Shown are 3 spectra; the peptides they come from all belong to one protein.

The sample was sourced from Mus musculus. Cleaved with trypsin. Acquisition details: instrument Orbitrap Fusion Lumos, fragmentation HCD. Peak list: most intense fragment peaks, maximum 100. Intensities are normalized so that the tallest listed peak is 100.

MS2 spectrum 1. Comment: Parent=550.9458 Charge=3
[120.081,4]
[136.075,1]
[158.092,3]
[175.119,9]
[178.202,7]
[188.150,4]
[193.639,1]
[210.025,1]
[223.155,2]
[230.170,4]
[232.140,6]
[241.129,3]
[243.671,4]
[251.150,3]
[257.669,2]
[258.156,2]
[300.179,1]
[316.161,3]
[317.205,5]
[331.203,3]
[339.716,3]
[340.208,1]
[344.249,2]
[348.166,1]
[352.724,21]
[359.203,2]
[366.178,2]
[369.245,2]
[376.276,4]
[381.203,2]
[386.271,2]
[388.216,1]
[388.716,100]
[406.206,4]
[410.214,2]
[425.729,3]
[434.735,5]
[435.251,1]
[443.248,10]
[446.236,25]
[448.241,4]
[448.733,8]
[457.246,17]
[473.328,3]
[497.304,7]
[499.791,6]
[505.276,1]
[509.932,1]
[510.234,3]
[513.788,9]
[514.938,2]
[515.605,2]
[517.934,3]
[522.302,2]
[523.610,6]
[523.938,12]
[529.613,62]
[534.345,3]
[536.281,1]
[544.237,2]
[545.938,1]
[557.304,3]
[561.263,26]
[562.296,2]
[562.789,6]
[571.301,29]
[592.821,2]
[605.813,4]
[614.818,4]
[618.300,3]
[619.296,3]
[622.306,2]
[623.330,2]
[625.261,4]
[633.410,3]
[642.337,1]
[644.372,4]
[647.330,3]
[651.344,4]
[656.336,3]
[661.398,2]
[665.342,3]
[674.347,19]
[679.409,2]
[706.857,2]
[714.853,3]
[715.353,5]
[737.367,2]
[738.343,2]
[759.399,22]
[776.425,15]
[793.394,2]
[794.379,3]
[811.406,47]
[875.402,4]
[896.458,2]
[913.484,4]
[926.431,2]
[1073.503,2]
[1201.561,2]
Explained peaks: 120.08 (Imm-F), 158.09 (y1-17), 175.12 (y1), 193.64 (b1^2), 223.16 (internal HL-28), 230.17 (intact tag), 251.15 (internal HL), 257.67 (b2^2), 258.16 (y2-64), 331.20 (b3^2), 359.20 (y3-64), 366.18 (internal DHL), 386.27 (b1), 388.72 (b4^2), 446.24 (y4-64), 448.24 (b5-18^2), 448.73 (b5-17^2), 457.25 (b5^2), 497.30 (b2-17), 505.28 (b6-17^2), 510.23 (y4), 513.79 (b6^2), 529.61 (p-64^3), 561.26 (y5-64), 562.30 (b7-18^2), 562.79 (b7-17^2), 571.30 (b7^2), 605.81 (b8-18^2), 614.82 (b8^2), 625.26 (y5), 633.41 (a3), 644.37 (b3-17), 656.34 (b9-18^2), 661.40 (b3), 665.34 (b9^2), 674.35 (y6-64), 738.34 (y6), 759.40 (b4-17), 776.43 (b4), 811.41 (y7-64), 875.40 (y7), 896.46 (b5-17), 913.48 (b5), 926.43 (y8-64), 1073.50 (y9-64), 1201.56 (y10-64)
First choice: [TMT6plex]-RQFDHLDSTM[Oxidation]R - 99%

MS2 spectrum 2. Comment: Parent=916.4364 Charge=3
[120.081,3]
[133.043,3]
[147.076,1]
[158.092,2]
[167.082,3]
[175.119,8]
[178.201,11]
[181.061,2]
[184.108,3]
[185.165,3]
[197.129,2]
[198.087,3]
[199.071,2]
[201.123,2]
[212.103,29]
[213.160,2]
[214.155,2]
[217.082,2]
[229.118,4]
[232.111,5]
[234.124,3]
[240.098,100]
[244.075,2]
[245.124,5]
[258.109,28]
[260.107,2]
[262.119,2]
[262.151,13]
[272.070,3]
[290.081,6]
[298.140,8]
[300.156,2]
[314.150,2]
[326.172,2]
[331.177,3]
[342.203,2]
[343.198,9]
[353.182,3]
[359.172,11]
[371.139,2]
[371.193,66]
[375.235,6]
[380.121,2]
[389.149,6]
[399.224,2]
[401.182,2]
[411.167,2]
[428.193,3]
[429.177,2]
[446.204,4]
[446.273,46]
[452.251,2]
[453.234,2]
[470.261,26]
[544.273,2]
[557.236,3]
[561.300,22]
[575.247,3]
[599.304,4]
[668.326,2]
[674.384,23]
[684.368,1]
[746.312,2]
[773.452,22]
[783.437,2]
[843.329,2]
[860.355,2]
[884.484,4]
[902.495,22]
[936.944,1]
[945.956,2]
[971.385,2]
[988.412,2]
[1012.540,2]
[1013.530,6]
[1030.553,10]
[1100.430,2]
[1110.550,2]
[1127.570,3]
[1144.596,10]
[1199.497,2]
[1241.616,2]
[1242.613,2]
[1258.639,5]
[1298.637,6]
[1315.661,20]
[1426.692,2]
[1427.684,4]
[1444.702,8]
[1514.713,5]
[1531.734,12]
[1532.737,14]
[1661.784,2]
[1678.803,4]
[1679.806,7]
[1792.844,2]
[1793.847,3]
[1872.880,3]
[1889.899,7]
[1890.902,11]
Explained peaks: 120.08 (Imm-F), 133.04 (Imm-C(cam)), 158.09 (y1-17), 175.12 (y1), 184.11 (internal PN-28), 185.17 (internal LV-28), 197.13 (internal VP), 199.07 (internal SE-18), 201.12 (internal IS), 212.10 (internal PN), 213.16 (internal LV), 217.08 (internal SE), 229.12 (internal VE), 232.11 (internal C[Carbamidomethyl]V-28), 234.12 (internal NF-28), 240.10 (b2-18), 245.12 (y2-17), 258.11 (b2), 260.11 (internal C[Carbamidomethyl]V), 262.12 (internal NF), 262.15 (y2), 272.07 (internal EC[Carbamidomethyl]-18), 290.08 (internal EC[Carbamidomethyl]), 300.16 (internal IDA), 342.20 (internal LVE), 343.20 (a3), 353.18 (b3-18), 359.17 (internal PNF), 371.14 (internal VEC[Carbamidomethyl]-18), 371.19 (b3), 375.24 (y3), 389.15 (internal VEC[Carbamidomethyl]), 399.22 (internal VIDA), 446.20 (internal PNFS), 446.27 (y4), 452.25 (b4-18), 453.23 (b4-17), 470.26 (b4), 544.27 (y5-17), 561.30 (y5), 575.25 (internal PNFSE), 599.30 (b5), 674.38 (y6), 773.45 (y7), 884.48 (y8-18), 902.50 (y8), 936.94 (y17-17^2), 1012.54 (y9-18), 1013.53 (y9-17), 1030.55 (y9), 1127.57 (y10-17), 1144.60 (y10), 1241.62 (y11-17), 1242.61 (y11-17+i), 1258.64 (y11), 1298.64 (y12-17), 1315.66 (y12), 1426.69 (y13-18), 1427.68 (y13-17), 1444.70 (y13), 1514.71 (y14-17), 1531.73 (y14), 1532.74 (y14+i), 1661.78 (y15-17), 1678.80 (y15), 1679.81 (y15+i), 1792.84 (y16), 1793.85 (y16+i), 1872.88 (y17-17), 1889.90 (y17), 1890.90 (y17+i)
First choice: [Acetyl]-SQLVEC[Carbamidomethyl]VPNFSEGNNQEVIDAISR - 99%

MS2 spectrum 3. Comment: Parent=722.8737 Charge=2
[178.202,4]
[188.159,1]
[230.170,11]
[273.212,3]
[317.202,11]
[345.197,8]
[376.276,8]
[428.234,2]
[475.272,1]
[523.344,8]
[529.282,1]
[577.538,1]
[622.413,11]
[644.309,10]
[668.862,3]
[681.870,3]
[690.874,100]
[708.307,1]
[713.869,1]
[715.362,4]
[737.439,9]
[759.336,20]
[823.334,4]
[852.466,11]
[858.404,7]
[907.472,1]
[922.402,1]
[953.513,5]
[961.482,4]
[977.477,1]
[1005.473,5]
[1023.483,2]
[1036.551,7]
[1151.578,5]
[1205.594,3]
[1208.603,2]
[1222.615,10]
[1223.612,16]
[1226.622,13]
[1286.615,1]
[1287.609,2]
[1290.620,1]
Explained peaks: 230.17 (intact tag), 317.20 (a1), 345.20 (b1), 376.28 (y1), 428.23 (b2-64), 523.34 (y2), 529.28 (b3-64), 622.41 (y3), 644.31 (b4-64), 690.87 (p-64^2), 708.31 (b4), 713.87 (p-18^2), 737.44 (y4), 759.34 (b5-64), 823.33 (b5), 852.47 (y5), 858.40 (b6-64), 922.40 (b6), 953.51 (y6), 1005.47 (b7-64), 1036.55 (y7-64)
First choice: [TMT6plex]-DM[Oxidation]TDDVFK[TMT6plex] - 99%

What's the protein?
Formimidoyltransferase-cyclodeaminase (Ftcd, Q91XD4).

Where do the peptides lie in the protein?
SQLVECVPNFSEGNNQEVIDAISR (2-25), RQFDHLDSTMR (382-392), DMTDDVFK (504-511).

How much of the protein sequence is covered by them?
Sequence coverage: 43/541 residues, 8%.